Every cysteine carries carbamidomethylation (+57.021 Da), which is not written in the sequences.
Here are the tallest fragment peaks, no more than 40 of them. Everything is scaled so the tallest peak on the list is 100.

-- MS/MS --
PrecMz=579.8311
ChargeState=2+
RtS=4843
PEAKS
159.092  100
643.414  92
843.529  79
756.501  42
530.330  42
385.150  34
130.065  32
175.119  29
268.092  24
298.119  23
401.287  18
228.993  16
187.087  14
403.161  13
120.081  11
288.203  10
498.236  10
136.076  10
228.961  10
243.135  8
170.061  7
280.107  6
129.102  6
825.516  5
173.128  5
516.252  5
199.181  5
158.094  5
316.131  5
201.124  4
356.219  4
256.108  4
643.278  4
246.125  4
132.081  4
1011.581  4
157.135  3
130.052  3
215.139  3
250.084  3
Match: (ac)-SWSLLELIR
Chance of being right: 90%
Not ruled out: (ac)-SWSILELLR [10%]
Elemental formula: C54H87N13O15 | Calculated mass: 1157.6445 Da | Matched intensity: 76% | Backbone bonds with an ion: 8 of 8
Peaks accounted for, taking the likeliest candidate:
- immonium W, 159.092
- y5, 643.414
- y7, 843.529
- y6, 756.501
- y4, 530.330
- b3-H2O, 385.150
- y1, 175.119
- b2-H2O, 298.119
- y3, 401.287
- b3, 403.161
- y2, 288.203
- b4-H2O, 498.236
- internal LE, 243.135
- y7-H2O, 825.516
- internal SL-CO, 173.128
- y1-NH3, 158.094
- b2, 316.131
- internal SL, 201.124
- internal LLE, 356.219
- b1, 130.052
- internal LE-CO, 215.139

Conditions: The sample was digested using trypsin. The spectra come from Orbitrap Exploris 480, and fragmentation was by HCD.